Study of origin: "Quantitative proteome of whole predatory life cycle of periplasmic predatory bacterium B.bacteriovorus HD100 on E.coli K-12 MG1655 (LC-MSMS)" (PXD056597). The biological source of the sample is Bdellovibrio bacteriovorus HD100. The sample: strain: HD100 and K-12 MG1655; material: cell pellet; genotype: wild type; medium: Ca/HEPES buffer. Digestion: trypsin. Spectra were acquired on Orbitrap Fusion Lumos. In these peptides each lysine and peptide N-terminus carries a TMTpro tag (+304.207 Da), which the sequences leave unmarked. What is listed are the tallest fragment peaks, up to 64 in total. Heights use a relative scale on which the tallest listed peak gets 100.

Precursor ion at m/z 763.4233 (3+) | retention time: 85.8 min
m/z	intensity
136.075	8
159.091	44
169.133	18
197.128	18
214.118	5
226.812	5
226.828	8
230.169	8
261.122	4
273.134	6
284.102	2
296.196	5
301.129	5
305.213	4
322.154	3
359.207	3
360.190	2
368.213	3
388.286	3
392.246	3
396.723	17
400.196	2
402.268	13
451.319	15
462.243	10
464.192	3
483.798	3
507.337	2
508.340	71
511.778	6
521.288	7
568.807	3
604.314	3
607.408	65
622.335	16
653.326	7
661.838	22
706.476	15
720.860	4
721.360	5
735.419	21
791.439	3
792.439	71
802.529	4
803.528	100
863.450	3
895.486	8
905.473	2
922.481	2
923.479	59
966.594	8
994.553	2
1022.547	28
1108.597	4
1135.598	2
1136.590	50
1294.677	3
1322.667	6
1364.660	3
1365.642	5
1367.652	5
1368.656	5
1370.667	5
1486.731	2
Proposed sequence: SETLGMVNWYPVVGK
Probability: 99%
Modified residues: only the fixed ones
Monoisotopic mass: 2287.2532 Da
Explained intensity: 82%
Cleavages seen: 14 of 14
Stretches of unproven order: none
Marked peaks: y1+ (451.319), y2+ (508.340), y3+ (607.408), y4+ (706.476), y5+ (803.528), y5++ (402.268), y6+ (966.594), y6++ (483.798), b1+ (392.246), b2+ (521.288), b3+ (622.335), b4+ (735.419), b5+ (792.439), b6+ (923.479), b7+ (1022.547), b8+ (1136.590), b9+ (1322.667), b6-H2O+ (905.473), a6+ (895.486), a7+ (994.553), a8+ (1108.597), a9+ (1294.677), internal PV-CO (169.133), internal PV (197.128), internal VN (214.118), internal YP (261.122), internal NW-CO (273.134), internal PVV (296.196), internal NW (301.129), internal YPV (360.190), internal VNW (400.196), internal NWY (464.192), immonium Y (136.075), immonium W (159.091), whole tag (305.213)